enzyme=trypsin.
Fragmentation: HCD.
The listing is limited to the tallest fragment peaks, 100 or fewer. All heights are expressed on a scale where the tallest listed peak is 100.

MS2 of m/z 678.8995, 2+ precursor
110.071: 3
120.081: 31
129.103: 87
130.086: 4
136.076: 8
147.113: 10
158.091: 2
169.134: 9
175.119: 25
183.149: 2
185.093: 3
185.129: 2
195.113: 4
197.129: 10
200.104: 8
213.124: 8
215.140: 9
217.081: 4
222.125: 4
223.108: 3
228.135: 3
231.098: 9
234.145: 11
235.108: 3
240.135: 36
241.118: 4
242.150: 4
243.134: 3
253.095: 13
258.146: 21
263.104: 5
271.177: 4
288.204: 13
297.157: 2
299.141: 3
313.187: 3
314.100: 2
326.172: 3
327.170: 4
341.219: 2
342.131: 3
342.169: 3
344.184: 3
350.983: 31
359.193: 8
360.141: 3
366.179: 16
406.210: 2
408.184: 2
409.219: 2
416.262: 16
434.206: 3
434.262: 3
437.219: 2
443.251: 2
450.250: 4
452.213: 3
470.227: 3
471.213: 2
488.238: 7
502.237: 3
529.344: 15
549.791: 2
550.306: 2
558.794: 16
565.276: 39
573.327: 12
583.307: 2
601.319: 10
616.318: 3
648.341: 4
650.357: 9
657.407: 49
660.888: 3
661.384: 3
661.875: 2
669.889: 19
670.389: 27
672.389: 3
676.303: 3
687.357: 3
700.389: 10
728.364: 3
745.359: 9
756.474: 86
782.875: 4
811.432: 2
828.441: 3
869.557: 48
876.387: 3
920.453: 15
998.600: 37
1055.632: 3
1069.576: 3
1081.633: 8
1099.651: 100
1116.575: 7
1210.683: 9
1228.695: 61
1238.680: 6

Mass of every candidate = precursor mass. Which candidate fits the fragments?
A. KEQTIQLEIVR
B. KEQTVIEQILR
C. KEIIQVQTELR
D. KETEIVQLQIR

Best fit: D
b and y ion matches: 4 for A, 8 for B, 6 for C and 17 for D.

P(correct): 0.99
Identified fragments:
y1-17 158.091
y1 175.119
int EI-28 215.140
int VQ 228.135
int ET 231.098
b2-18 240.135
b2-17 241.118
int QL 242.150
int EI 243.134
b2 258.146
y2-17 271.177
y2 288.204
int TEI-18 326.172
int IVQ 341.219
int ETE-18 342.131
b3-17 342.169
int TEI 344.184
b3 359.193
int ETE 360.141
b7-17^2 406.210
y3 416.262
int TEIV 443.251
b4-18 470.227
b4-17 471.213
b4 488.238
y4 529.344
a5 573.327
b5-18 583.307
b5 601.319
y5 657.407
parent-18^2 669.889
parent-17^2 670.389
b6 700.389
y6 756.474
b7-17 811.432
b7 828.441
y7 869.557
y8 998.600
b9 1069.576
y9-18 1081.633
y9 1099.651
y10-18 1210.683
y10 1228.695